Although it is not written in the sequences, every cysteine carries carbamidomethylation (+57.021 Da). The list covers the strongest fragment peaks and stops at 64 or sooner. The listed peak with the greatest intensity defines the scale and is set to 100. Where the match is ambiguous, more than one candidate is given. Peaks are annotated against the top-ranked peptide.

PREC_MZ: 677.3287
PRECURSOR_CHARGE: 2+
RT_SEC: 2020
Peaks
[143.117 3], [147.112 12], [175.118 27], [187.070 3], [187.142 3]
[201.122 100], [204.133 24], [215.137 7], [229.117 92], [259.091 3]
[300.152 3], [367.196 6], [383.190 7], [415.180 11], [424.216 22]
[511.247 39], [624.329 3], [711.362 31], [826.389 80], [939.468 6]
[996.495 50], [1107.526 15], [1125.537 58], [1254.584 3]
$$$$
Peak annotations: y1+ at 147.112, internal EG at 187.070, a2+ at 201.122, y2+ at 204.133, b2+ at 229.117, internal Q[+0.9840]E at 259.091, internal EGI at 300.152, y3+ at 367.196, b4+ at 415.180, y4+ at 424.216, y5+ at 511.247, y6+ at 624.329, y7+ at 711.362, y8+ at 826.389, y9+ at 939.468, y10+ at 996.495, y11-H2O+ at 1107.526, y11+ at 1125.537, y12+ at 1254.584
Call: VQ[+0.9840]EGIDSLSGYGK [0.98]
Molecular formula: C58H92N14O23
Calculated monoisotopic mass: 1352.6460 Da
Bonds covered: 12 of 12
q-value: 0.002

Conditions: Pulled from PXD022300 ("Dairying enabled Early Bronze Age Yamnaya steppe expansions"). Sample details: organism: Homo sapiens; material: dental calculus (ancient). Protease: trypsin. Data acquired on Q Exactive HF.